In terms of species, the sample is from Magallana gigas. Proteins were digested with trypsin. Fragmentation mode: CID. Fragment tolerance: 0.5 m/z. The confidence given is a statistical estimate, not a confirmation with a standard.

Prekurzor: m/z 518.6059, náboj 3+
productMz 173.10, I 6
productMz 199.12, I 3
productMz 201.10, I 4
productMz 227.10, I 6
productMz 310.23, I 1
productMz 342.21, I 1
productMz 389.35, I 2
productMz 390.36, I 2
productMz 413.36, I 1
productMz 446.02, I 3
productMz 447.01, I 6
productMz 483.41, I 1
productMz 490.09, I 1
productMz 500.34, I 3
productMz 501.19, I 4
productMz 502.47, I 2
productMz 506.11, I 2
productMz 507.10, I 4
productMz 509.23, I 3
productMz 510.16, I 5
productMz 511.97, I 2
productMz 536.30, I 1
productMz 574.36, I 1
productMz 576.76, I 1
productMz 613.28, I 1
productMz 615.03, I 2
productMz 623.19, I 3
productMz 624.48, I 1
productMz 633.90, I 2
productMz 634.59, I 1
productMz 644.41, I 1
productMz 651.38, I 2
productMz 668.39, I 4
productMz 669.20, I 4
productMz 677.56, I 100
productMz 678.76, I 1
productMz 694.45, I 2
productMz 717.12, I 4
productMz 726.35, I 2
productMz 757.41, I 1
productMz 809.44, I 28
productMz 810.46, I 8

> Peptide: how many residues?
Number of residues: 13.

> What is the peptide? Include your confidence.
SLSNMEIKDFITR
Assignment confidence: very high
Runners-up: none close

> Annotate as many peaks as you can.
173.10 = a2, 201.10 = b2, 389.35 = y3, 447.01 = y7(2+), 633.90 = y10(2+), 651.38 = y5, 668.39 = y11-H2O(2+), 677.56 = y11(2+)

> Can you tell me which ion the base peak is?
The ion observed at m/z 677.56 is y11(2+). It represents the last 11 residues (SNMEIKDFITR), charge 2+.

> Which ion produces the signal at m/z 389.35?
The ion y3 accounts for m/z 389.35: the last 3 residues (ITR), charge 1+.

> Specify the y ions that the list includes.
y3, y5, y7, y10 and y11.

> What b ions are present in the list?
b2.